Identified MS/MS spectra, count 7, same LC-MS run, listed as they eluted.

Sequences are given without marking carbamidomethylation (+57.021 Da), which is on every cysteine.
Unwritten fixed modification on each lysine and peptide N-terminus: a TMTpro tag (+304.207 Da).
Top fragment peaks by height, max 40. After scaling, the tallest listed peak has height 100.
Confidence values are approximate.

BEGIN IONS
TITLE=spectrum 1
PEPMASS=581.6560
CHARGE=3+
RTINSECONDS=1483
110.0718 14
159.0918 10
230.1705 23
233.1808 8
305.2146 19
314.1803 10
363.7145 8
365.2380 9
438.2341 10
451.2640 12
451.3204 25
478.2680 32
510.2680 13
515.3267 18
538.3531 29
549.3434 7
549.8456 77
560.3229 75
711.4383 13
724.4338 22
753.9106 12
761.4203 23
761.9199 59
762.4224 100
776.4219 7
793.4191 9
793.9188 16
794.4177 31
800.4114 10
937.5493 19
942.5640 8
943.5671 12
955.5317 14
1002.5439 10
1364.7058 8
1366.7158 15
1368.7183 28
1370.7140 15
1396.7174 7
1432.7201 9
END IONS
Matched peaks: W immonium (159.0918) | intact tag (305.2146) | y1 (451.3204) | b6²⁺ (510.2680) | b2-NH3 (515.3267) | y2 (538.3531) | precursor-CH4SO³⁺ (560.3229) | y3 (724.4338) | b6-CH4SO (955.5317)
Best hit: RAPQM[Oxidation]DWSK
Conf.: probable, 90%
Chemical formula: C64[13C]14H125N17[15N]4O21S; Theoretical neutral mass: 1741.9431 Da; Mass error: +1.8 ppm; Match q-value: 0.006; Neutral mass: 1741.946 Da; Order not fixed by the main ion series: R1-D6

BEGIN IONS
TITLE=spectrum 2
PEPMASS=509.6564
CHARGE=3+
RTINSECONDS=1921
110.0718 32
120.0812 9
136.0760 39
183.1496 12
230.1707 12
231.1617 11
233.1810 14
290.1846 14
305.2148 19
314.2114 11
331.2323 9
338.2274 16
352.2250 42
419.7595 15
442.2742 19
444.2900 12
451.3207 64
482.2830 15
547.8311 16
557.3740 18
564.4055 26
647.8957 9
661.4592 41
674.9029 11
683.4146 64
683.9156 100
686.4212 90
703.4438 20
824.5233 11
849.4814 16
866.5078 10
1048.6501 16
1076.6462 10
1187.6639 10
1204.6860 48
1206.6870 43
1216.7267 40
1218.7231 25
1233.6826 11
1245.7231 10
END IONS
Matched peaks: Y immonium (136.0760) | b1²⁺ (231.1617) | intact tag (305.2148) | y3²⁺ (331.2323) | b3²⁺ (352.2250) | y1 (451.3207) | b5²⁺ (482.2830) | b2-NH3 (557.3740) | y2 (564.4055) | y3 (661.4592) | b3-NH3 (686.4212) | b3 (703.4438) | y4 (824.5233) | b4-NH3 (849.4814) | b4 (866.5078) | a6 (1048.6501) | b6 (1076.6462)
Best hit: RIEYPLK
Conf.: secure, 99%
Chemical formula: C59[13C]14H121N13[15N]4O17; Theoretical neutral mass: 1525.9477 Da; Mass error: -0.2 ppm; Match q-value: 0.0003; Neutral mass: 1525.947 Da; Order not fixed by the main ion series: I2-E3

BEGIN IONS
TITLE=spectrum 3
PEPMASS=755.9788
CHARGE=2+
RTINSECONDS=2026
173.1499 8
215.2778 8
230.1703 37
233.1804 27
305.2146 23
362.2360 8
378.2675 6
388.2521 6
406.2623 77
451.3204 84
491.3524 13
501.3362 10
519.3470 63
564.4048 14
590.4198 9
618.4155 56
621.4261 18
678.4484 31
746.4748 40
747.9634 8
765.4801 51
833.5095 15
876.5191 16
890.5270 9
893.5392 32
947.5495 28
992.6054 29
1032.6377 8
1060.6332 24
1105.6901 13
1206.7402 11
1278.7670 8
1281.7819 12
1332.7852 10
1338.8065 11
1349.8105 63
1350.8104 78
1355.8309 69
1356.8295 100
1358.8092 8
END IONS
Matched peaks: intact tag (305.2146) | a1 (378.2675) | b1 (406.2623) | y1 (451.3204) | a2 (491.3524) | b2-H2O (501.3362) | b2 (519.3470) | y2 (564.4048) | a3 (590.4198) | b3 (618.4155) | y3 (621.4261) | y4 (678.4484) | b4 (746.4748) | y5 (765.4801) | b5 (833.5095) | y6-NH3 (876.5191) | b6 (890.5270) | y6 (893.5392) | b7 (947.5495) | y7 (992.6054) | a8 (1032.6377) | b8 (1060.6332) | y8 (1105.6901)
Best hit: TIVQSGGIK
Conf.: secure, 99%
Chemical formula: C55[13C]14H121N13[15N]4O19; Theoretical neutral mass: 1509.9376 Da; Mass error: +3.6 ppm; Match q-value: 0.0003; Neutral mass: 1509.943 Da; Order not fixed by the main ion series: none

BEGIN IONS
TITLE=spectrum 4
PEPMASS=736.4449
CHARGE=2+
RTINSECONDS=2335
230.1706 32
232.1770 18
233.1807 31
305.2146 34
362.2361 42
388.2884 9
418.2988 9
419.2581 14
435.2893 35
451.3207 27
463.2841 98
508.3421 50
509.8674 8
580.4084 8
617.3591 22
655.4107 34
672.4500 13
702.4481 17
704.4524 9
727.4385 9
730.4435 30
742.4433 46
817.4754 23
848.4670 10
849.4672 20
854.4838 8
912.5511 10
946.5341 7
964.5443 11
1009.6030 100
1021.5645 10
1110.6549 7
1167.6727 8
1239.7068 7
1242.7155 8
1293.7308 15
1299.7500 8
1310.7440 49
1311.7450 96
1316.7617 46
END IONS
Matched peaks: intact tag (305.2146) | b1 (362.2361) | y5-H2O²⁺ (419.2581) | a2 (435.2893) | y1 (451.3207) | b2 (463.2841) | y2 (508.3421) | b4 (617.3591) | y3 (655.4107) | a5 (702.4481) | precursor-H2O²⁺ (727.4385) | b5 (730.4435) | y4 (742.4433) | b6 (817.4754) | y6 (912.5511) | b7-H2O (946.5341) | b7 (964.5443) | y7 (1009.6030) | b8 (1021.5645) | y8 (1110.6549)
Best hit: GTPGLSFGK
Conf.: secure, 99%
Chemical formula: C55[13C]14H112N12[15N]4O18; Theoretical neutral mass: 1470.8692 Da; Mass error: +4.1 ppm; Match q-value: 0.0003; Neutral mass: 1470.875 Da; Order not fixed by the main ion series: none

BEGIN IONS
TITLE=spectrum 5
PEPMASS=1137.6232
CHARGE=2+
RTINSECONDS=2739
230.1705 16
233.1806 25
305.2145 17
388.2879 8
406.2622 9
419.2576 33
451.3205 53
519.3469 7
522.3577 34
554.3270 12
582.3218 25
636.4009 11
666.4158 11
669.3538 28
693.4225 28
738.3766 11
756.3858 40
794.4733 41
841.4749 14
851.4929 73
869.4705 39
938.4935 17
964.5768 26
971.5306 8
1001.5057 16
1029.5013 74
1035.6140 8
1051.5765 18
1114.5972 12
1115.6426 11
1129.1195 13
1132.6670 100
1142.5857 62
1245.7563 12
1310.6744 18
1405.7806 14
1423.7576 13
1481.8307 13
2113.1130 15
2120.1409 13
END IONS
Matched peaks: intact tag (305.2145) | b1 (419.2576) | y1 (451.3205) | y2 (522.3577) | a2 (554.3270) | b2 (582.3218) | y3 (636.4009) | b3 (669.3538) | y4 (693.4225) | b4-H2O (738.3766) | b4 (756.3858) | y5 (794.4733) | a5 (841.4749) | y6 (851.4929) | b5 (869.4705) | y7 (964.5768) | a6 (1001.5057) | b6 (1029.5013) | y8 (1035.6140) | a7 (1114.5972) | y9-NH3 (1115.6426) | precursor-NH3²⁺ (1129.1195) | y9 (1132.6670) | b7 (1142.5857) | y10 (1245.7563) | b9 (1310.6744) | y11 (1405.7806) | b10 (1423.7576)
Best hit: NYSSICLPAIGTGNAK
Conf.: secure, 99%
Chemical formula: C87[13C]14H166N22[15N]4O30S; Theoretical neutral mass: 2273.2335 Da; Mass error: -0.7 ppm; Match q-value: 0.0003; Neutral mass: 2273.232 Da; Order not fixed by the main ion series: none

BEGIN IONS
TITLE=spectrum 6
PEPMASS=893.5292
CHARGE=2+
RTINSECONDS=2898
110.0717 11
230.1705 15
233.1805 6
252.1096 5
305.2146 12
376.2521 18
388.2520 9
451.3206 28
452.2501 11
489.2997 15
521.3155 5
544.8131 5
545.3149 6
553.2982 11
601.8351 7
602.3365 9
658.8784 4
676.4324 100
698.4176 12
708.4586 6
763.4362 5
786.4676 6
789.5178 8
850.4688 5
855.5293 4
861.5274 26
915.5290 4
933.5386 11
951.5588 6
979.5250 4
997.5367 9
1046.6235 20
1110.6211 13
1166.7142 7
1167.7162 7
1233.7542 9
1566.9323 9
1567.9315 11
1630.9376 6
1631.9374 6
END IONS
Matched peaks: intact tag (305.2146) | y1 (451.3206) | b1 (452.2501) | b2-CH4SO (489.2997) | b2 (553.2982) | y4 (676.4324) | b4 (763.4362) | b5-CH4SO (786.4676) | y5 (789.5178) | b5 (850.4688) | precursor-CH4SO²⁺ (861.5274) | b6-CH4SO (933.5386) | b6-H2O (979.5250) | b6 (997.5367) | b7-CH4SO (1046.6235) | b7 (1110.6211) | y9 (1233.7542)
Best hit: M[Oxidation]TPLSFIPGAK
Conf.: secure, 99%
Chemical formula: C70[13C]14H138N14[15N]4O21S; Theoretical neutral mass: 1785.0356 Da; Mass error: +4.6 ppm; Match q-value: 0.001; Neutral mass: 1785.044 Da; Order not fixed by the main ion series: P3-L4, P8-A10

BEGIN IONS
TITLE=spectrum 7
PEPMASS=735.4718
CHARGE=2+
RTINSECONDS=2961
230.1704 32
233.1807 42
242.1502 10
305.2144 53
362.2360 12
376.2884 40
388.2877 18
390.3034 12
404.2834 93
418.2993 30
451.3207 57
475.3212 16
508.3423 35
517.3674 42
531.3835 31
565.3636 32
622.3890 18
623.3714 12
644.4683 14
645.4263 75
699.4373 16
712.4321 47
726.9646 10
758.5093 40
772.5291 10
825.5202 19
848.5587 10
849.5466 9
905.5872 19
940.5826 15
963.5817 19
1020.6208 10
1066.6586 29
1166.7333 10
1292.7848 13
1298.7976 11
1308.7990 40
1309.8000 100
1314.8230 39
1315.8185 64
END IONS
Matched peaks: int. LQ (242.1502) | intact tag (305.2144) | a1 (376.2884) | b1 (404.2834) | y1 (451.3207) | b2 (517.3674) | y2 (565.3636) | b3 (645.4263) | y3 (712.4321) | precursor-NH3²⁺ (726.9646) | b4 (758.5093) | y4 (825.5202) | b5 (905.5872) | y6 (1066.6586)
Best hit: VLQIFNK
Conf.: secure, 99%
Chemical formula: C57[13C]14H118N12[15N]4O16; Theoretical neutral mass: 1468.9263 Da; Mass error: +1.9 ppm; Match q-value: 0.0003; Neutral mass: 1468.929 Da; Order not fixed by the main ion series: none

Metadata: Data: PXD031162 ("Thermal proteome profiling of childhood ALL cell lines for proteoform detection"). The sample under study is from Homo sapiens. Conditions of this sample: material: cells; health: childhood B cell precursor acute lymphoblastic leukemia; extract: soluble protein after heat treatment; fraction: 57. The digesting enzyme was trypsin. The mass spectrometer used was Q Exactive HF, with HCD as the fragmentation method.